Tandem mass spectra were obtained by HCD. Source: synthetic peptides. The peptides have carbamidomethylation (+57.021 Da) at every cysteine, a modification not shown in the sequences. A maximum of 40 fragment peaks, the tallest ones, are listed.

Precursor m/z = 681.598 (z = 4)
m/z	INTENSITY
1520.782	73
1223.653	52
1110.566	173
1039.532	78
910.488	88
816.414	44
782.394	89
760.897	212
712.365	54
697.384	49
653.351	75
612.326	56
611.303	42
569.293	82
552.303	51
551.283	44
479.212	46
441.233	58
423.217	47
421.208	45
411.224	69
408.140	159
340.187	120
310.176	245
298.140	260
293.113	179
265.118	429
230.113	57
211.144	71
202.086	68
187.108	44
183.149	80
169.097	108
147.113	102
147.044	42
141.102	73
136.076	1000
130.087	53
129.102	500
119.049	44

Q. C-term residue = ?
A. Lysine (K)

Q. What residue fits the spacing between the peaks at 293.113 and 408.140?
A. The step is 115.027; aspartate (D) has residue mass 115.027 and matches it.

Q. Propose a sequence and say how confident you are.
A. YEDVKPLETQPAEIAEKETLEYK (confidence 0.99)

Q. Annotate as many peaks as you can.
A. y1 at 147.11, y2 at 310.18, y4 at 552.30, y5 at 653.35, y6 at 782.39, y7 at 910.49, y8 at 1039.53, y9 at 1110.57, y10 at 1223.65, y10(2+) at 612.33, y12(2+) at 712.37, y13 at 1520.78, y13(2+) at 760.90, b2 at 293.11, b3 at 408.14, y1-H2O at 129.10, y1-NH3 at 130.09, y3-H2O at 421.21, y14-NH3(2+) at 816.41, a2 at 265.12, internal-PA-CO at 141.10, internal-PA at 169.10, internal-PL-CO at 183.15, internal-PL at 211.14, internal-TQ at 230.11, internal-PAE at 298.14, internal-PLE at 340.19, internal-PAEI at 411.22, internal-PLET at 441.23, internal-PLETQ at 569.29, internal-PAEIAE at 611.30, imm Y at 136.08

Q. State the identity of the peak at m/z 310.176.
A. m/z: 310.176 | Ion: y2 | Description: the last 2 residues (YK), charge 1+

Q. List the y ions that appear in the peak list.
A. y1, y2, y4, y5, y6, y7, y8, y9, y10, y12 and y13.